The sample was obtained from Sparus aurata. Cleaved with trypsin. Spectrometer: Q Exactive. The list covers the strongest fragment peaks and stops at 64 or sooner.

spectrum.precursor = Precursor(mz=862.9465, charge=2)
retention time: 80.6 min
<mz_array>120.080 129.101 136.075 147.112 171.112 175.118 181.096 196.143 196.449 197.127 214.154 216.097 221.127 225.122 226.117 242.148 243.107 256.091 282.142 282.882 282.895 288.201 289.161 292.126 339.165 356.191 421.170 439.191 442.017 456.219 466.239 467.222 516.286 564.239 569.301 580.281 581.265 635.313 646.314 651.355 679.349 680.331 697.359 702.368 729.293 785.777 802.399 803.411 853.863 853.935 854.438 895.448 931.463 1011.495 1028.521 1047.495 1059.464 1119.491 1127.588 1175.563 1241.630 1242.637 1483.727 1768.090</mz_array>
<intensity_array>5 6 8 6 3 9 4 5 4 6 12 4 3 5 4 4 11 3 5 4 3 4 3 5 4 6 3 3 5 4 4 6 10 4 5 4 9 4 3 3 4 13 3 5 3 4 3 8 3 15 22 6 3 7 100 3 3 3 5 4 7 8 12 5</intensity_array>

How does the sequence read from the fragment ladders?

Precursor m/z 862.9465 at 2+ works out to 1723.878 Da neutral mass.

Stepping through the y ions from the C-terminus, beginning from water plus a proton (19.018):
y1 175.118: +156.100 = R
y2 289.161: +114.043 = N
y(n) 516.286: +227.125 = possibly A + R, or L/I + N, or Q + V
y(n) 702.368: +186.082 = W
y(n) 803.411: +101.043 = T
y(n) 931.463: +128.052 = Q
y(n) 1028.521: +97.058 = P
y(n) 1127.588: +99.067 = V
y(n) 1241.630: +114.042 = N
y(n) 1483.727: +242.097 = possibly N + Q
How far from the last y ion to MH+? 241.16 = possibly L/I + Q

The b series is read from the N-terminus and starts from a proton (1.007):
b2 242.148: +241.141 = possibly L/I + Q
b(n) 356.191: +114.043 = possibly N, or G + G
b(n) 697.359: +341.168 = an unresolved gap

Given the precursor mass, the b ion at 356.191 and the y ion at 1241.630 break bonds that are 128.07 apart: Q

Sequence with mass gaps: <241.141><114.043>QNVPQTW<227.125>NR.

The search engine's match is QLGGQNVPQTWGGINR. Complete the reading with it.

241.141 Da is QL, whose residues add up to 241.143.
114.043 Da is GG, whose residues add up to 114.043.
227.125 Da is GGI, whose residues add up to 227.127.
Its calculated mass is 1723.875 Da, and the precursor gives 1723.878.

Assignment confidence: 0.99
Assignments:
171.112	int(LG)
175.118	y1
197.127	int(VP)
214.154	a2
225.122	b2-17
226.117	int(PQ)
242.148	b2
243.107	int(QN)
282.142	b3-17
289.161	y2
339.165	b4-17
356.191	b4
466.239	y8^2+
467.222	b5-17
516.286	y5
580.281	b6-18
581.265	b6-17
679.349	b7-18
680.331	b7-17
697.359	b7
702.368	y6
803.411	y7
853.935	parent-18^2+
854.438	parent-18^2+ isotope
931.463	y8
1011.495	y9-17
1028.521	y9
1127.588	y10
1241.630	y11
1242.637	y11 isotope
1483.727	y14